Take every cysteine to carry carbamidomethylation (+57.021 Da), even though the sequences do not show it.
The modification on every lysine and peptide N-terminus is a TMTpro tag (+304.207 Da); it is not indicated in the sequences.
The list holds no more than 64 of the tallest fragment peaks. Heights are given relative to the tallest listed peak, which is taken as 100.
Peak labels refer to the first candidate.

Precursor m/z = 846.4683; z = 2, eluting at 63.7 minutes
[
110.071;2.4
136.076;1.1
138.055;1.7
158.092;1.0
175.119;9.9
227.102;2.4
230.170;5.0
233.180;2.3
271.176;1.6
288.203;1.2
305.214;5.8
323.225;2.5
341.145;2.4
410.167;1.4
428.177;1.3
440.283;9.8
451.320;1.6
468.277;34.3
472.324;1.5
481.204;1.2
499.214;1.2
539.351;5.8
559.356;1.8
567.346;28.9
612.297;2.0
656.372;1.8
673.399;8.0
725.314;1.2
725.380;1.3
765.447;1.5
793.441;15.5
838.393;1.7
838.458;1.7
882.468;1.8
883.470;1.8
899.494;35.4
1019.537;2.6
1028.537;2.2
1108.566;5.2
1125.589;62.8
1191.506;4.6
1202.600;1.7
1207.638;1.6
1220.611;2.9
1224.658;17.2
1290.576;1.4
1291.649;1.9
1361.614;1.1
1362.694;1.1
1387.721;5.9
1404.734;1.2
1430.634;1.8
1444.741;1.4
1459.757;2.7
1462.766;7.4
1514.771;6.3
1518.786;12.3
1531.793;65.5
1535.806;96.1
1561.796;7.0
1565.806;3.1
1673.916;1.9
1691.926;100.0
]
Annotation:
| m/z | ion |
|---|---|
| 136.076 | imm Y |
| 158.092 | y1-NH3 |
| 175.119 | y1 |
| 227.102 | PE internal |
| 271.176 | y2-NH3 |
| 288.203 | y2 |
| 305.214 | tag ion |
| 341.145 | PEN internal |
| 428.177 | PENS internal |
| 440.283 | a1 |
| 468.277 | b1 |
| 472.324 | y4 |
| 499.214 | PENSA internal |
| 539.351 | a2 |
| 559.356 | y5 |
| 567.346 | b2 |
| 612.297 | PENSAL internal |
| 656.372 | y6-NH3 |
| 673.399 | y6 |
| 765.447 | a4 |
| 793.441 | b4 |
| 882.468 | y8-NH3 |
| 883.470 | y8-NH3 13C |
| 899.494 | y8 |
| 1019.537 | b6 |
| 1028.537 | y9 |
| 1108.566 | y10-NH3 |
| 1125.589 | y10 |
| 1202.600 | b8-H2O |
| 1207.638 | y11-NH3 |
| 1220.611 | b8 |
| 1224.658 | y11 |
| 1291.649 | b9 |
| 1404.734 | b10 |
| 1691.926 | p |
Plausible peptides: {"YVPEPENSALLR": "99%"}
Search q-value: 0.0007; Organism: Rattus norvegicus; Neutral mass: 1690.922 Da

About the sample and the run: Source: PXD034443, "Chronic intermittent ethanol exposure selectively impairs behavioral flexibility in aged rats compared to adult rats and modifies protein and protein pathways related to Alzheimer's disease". This one is from Rattus norvegicus. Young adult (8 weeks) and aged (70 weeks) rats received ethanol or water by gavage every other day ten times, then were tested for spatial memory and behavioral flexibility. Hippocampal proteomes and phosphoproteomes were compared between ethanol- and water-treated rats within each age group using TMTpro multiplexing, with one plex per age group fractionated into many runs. Sample conditions: material: hippocampus; time: young adult (8 weeks old at start); tmt mix: ethanol gavage and water gavage rats; fraction: 20. Digestion of the proteins employed trypsin. These spectra were measured on Q Exactive HF.